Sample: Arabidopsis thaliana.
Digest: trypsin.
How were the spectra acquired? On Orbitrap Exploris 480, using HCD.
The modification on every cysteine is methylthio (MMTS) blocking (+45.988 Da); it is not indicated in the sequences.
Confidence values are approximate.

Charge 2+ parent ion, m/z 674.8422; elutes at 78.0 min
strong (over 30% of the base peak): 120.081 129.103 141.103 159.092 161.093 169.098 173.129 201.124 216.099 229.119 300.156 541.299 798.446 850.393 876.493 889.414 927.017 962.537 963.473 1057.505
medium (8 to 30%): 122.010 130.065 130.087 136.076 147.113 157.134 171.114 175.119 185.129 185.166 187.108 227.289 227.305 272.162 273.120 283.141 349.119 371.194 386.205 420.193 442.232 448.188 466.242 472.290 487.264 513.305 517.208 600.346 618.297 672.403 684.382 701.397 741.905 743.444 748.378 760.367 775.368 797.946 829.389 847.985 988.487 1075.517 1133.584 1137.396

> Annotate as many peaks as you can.
y2 at 161.093, a2 at 201.124, b2 at 229.119, a3 at 272.162, b3 at 300.156, internal-SM(ox)N at 349.119, b4 at 371.194, internal-SM(ox)NV at 448.188, a6 at 513.305, b6 at 541.299, b8 at 775.368, b9 at 889.414, b10 at 988.487, b11-H2O at 1057.505, b11 at 1075.517

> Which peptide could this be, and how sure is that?
VEAAGLSM(ox)NVSLAA
Match confidence: near certain, 99%

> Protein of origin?
Methylcrotonoyl-CoA carboxylase subunit alpha, mitochondrial (MCCA, Q42523), residues 603 to 616; the same sequence is also encoded elsewhere (other genes: 1).

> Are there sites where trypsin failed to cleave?
It has none.

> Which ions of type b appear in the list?
b2, b3, b4, b6, b8, b9, b10 and b11.

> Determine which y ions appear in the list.
y2.